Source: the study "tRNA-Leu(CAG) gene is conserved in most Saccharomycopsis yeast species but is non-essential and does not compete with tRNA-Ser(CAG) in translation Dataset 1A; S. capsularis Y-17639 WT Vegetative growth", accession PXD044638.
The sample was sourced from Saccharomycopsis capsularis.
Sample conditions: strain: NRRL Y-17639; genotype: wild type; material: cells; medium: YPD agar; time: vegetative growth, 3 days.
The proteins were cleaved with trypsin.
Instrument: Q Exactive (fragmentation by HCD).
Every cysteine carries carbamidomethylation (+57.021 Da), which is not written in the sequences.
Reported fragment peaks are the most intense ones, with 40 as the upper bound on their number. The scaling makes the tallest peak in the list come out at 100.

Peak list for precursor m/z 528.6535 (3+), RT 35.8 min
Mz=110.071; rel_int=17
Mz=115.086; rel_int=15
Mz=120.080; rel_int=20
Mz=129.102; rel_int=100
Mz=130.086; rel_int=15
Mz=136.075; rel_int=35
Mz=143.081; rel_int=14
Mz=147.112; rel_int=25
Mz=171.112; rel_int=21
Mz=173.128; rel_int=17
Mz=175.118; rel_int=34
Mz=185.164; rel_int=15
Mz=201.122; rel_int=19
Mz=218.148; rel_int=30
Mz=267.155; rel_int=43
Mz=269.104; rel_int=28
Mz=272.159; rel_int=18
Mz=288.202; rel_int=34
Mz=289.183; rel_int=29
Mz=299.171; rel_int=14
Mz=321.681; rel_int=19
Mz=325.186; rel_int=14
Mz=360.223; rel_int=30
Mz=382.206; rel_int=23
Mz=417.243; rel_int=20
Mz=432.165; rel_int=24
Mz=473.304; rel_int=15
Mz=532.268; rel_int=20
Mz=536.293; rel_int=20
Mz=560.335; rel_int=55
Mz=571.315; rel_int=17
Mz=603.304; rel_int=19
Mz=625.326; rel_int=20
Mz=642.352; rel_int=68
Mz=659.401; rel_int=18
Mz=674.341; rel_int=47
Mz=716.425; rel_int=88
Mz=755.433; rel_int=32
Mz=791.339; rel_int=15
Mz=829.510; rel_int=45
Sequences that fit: {"SKLGANAILGVSLAAAK": "confident"}
Mods: none | Theoretical neutral mass: 1582.9406 Da | Mass error: -1.2 ppm | Intensity explained: 61% | Bonds covered: 11 of 16 | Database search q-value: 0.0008 | Precursor neutral mass: 1582.939 Da
Fragment annotation:
* 115.086 = internal-AA-CO
* 129.102 = y1-H2O
* 130.086 = y1-NH3
* 143.081 = internal-AA
* 147.112 = y1
* 171.112 = internal-LG
* 201.122 = y2-NH3
* 218.148 = y2
* 272.159 = y3-NH3
* 289.183 = y3
* 299.171 = internal-NAI
* 321.681 = b7 2+
* 360.223 = y4
* 473.304 = y5
* 560.335 = y6
* 571.315 = b6
* 625.326 = b7-NH3
* 642.352 = b7
* 659.401 = y7
* 716.425 = y8
* 755.433 = b8
* 829.510 = y9